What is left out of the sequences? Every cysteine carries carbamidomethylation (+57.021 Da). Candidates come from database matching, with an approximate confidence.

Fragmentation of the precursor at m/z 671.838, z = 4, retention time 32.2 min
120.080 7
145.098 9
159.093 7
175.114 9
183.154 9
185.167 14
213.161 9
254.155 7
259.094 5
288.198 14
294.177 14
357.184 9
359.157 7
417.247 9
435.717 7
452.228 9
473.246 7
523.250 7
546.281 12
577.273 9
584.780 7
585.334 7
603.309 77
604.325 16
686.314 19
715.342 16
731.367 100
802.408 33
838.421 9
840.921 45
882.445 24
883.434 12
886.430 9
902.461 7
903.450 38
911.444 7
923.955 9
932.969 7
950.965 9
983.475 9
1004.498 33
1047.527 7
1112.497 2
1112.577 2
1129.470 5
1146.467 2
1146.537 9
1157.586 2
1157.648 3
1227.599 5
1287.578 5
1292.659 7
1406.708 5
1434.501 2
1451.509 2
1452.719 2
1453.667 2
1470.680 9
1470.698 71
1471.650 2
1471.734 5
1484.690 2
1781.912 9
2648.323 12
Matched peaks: y2 +LR = 288.198; y3 +E = 417.247; y4 +E = 546.281; y5 +G = 603.309; y6 +Q = 731.367; y7 +A = 802.408; y8 +T = 903.450; y8^2 = 452.228; y9 +T = 1004.498; b3 +DDK = 359.157; b9 = 1146.537; b12^2 +PGA = 686.314; b13 +V = 1470.698; b14^3 +P = 523.250; b15^2 +I = 840.921; b16 +T = 1781.912; y6-18^2 = 357.184; y8-17 = 886.430; b13-18 = 1452.719; b13-17 = 1453.667; b16-18^2 = 882.445; b17-18^2 = 932.969; int EE = 259.094; imm F = 120.080
Best candidate: DDKQFFIDHPGAVPITTAQGEELR
Reliability: near certain, 99%
Other contenders: none close
Formula: C119H182N32O39; Bonds covered: 13 of 23; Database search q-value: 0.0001; Observed mass: 2683.323 Da; Residues whose order the peaks leave open: D1-K3, Q4-H9, P10-A12, L23-R24

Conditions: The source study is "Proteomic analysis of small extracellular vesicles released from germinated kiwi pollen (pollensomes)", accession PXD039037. Taxon: Actinidia chinensis. Recorded for this sample: material: extracellular vesicles from pollen; treatment: germinated pollen; medium: germination medium (10% sucrose, boric acid, calcium nitrate). The peptides result from digestion with trypsin. What were the spectra measured on? TripleTOF 6600.